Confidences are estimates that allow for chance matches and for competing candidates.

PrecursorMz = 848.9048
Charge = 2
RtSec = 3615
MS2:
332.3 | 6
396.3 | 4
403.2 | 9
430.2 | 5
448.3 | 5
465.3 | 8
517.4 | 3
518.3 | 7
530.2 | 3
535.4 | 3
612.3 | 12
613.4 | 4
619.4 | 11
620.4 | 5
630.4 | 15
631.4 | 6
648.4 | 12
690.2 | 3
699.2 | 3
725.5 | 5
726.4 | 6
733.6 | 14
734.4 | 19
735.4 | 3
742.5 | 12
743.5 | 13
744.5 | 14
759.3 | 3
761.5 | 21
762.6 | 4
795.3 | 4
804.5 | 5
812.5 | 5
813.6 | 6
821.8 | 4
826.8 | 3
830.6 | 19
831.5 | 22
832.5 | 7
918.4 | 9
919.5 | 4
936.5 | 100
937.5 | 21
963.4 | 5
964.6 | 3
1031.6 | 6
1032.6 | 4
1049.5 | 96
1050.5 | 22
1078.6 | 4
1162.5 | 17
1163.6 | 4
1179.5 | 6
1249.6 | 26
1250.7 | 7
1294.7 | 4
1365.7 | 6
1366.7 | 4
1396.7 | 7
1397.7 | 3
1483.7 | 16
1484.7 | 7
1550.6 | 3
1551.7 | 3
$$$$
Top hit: NVSFSILSDDTDAGQK (almost certain, 99%)
Chemical formula: C71H113N19O29
Precursor mass error: -0.1 ppm
Backbone bonds with an ion: 12 of 15
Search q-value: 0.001
Order taken from the database: N1-V2, S8-D9, G14-Q15
Matched peaks: y3 +GQK = 332.3, y4 +A = 403.2, y6 +TD = 619.4, y7 +D = 734.4, y9 +SD = 936.5, y10 +L = 1049.5, y11 +I = 1162.5, y12 +S = 1249.6, y13 +F = 1396.7, y14 +S = 1483.7, y14²⁺ = 742.5, b4 = 448.3, b5 +S = 535.4, b6 +I = 648.4, b7 +L = 761.5, b9 +SD = 963.4, b10 +D = 1078.6, b11 +T = 1179.5, b12 +D = 1294.7, b13 +A = 1365.7, b15 +GQ = 1550.6, y9-H2O = 918.4, y10-H2O = 1031.6, b4-H2O = 430.2, b5-H2O = 517.4, b6-H2O = 630.4, b7-H2O = 743.5, b7-NH3 = 744.5, b8-H2O = 830.6, b8-NH3 = 831.5, y14-H2O²⁺ or a7 = 733.6, y7 iso1 = 735.4, b7 iso1 = 762.6, b8-NH3 iso1 = 832.5, y9 iso1 = 937.5, b9 iso1 = 964.6, y10-H2O iso1 = 1032.6, y10 iso1 = 1050.5, y11 iso1 = 1163.6, y12 iso1 = 1250.7, b13 iso1 = 1366.7, y13 iso1 = 1397.7, y14 iso1 = 1484.7, b15 iso1 = 1551.7

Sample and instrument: For digestion, trypsin was used. Mass spectrometer: LTQ Orbitrap Velos. Fragmentation method: CID. MS2 resolution: low (0.5 m/z tolerance).